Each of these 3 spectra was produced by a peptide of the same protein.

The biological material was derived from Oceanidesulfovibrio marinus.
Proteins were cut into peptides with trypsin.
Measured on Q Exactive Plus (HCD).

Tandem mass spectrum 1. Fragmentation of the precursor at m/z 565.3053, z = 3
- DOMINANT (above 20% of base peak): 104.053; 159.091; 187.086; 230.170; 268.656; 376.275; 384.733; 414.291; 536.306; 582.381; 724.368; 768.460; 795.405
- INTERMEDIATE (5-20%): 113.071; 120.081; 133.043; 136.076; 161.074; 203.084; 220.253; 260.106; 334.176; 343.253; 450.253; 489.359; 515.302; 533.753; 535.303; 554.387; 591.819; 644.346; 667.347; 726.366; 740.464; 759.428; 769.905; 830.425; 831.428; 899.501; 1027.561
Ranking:
1. [TMT6plex]-IAPAWMAGMC[Carbamidomethyl]K[TMT6plex]: 99%
Ions assigned: 768.460 -> b_5, 536.306 -> y_2, 104.053 -> imm M, 582.381 -> b_4, 159.091 -> imm W, 376.275 -> y_1, 724.368 -> y_4, 795.405 -> y_5, 230.170 -> cleaved tag, 414.291 -> b_2, 268.656 -> y_2^2+, 667.347 -> y_3, 740.464 -> a_5, 343.253 -> b_1, 899.501 -> b_6, 334.176 -> y_3^2+, 260.106 -> internal-MAG, 1027.561 -> b_8, 133.043 -> imm C(cam), 554.387 -> a_4, 203.084 -> internal-MA

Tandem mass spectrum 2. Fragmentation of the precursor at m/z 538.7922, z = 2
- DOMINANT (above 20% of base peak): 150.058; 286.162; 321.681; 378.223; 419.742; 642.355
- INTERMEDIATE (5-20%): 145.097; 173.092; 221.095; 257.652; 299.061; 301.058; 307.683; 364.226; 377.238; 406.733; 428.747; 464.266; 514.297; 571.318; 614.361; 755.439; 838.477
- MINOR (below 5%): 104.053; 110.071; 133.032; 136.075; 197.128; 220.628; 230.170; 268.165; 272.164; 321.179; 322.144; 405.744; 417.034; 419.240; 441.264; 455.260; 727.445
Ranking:
1. [TMT6plex]-FHGALTAM: 99%
Ions assigned: 321.681 -> b_4^2+, 419.742 -> b_6-H2O^2+, 642.355 -> b_4, 150.058 -> y_1, 378.223 -> b_5^2+, 173.092 -> internal-TA, 221.095 -> y_2, 755.439 -> b_5, 514.297 -> b_2, 571.318 -> b_3, 428.747 -> b_6^2+, 145.097 -> internal-TA-CO, 464.266 -> b_7^2+, 614.361 -> a_4, 377.238 -> b_1, 838.477 -> b_6-H2O, 727.445 -> a_5, 455.260 -> b_7-H2O^2+, 104.053 -> imm M, 322.144 -> y_3, 230.170 -> cleaved tag, 110.071 -> imm H

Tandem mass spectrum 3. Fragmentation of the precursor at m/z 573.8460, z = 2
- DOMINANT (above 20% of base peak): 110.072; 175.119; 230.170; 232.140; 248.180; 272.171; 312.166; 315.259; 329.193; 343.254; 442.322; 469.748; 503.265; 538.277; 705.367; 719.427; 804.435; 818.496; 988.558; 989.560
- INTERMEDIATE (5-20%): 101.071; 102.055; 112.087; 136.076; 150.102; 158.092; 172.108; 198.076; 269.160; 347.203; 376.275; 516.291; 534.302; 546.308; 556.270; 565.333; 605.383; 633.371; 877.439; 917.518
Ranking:
1. [TMT6plex]-IVYNVPGR: 99%
Ions assigned: 230.170 -> cleaved tag, 175.119 -> y_1, 312.166 -> y_3-NH3, 343.254 -> b_1, 719.427 -> b_4, 804.435 -> y_7, 232.140 -> y_2, 818.496 -> b_5, 315.259 -> a_1, 329.193 -> y_3, 442.322 -> b_2, 705.367 -> y_6, 605.383 -> b_3, 158.092 -> y_1-NH3, 112.087 -> imm R-NH3, 136.076 -> imm Y, 565.333 -> prec-NH3^2+

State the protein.
4-hydroxy-tetrahydrodipicolinate synthase (dapA, A0A6P1ZDE2).

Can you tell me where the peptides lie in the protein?
FHGALTAM (3-10), IVYNVPGR (131-138), IAPAWMAGMCK (210-220).

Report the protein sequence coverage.
Sequence coverage: 27/292 residues, 9%.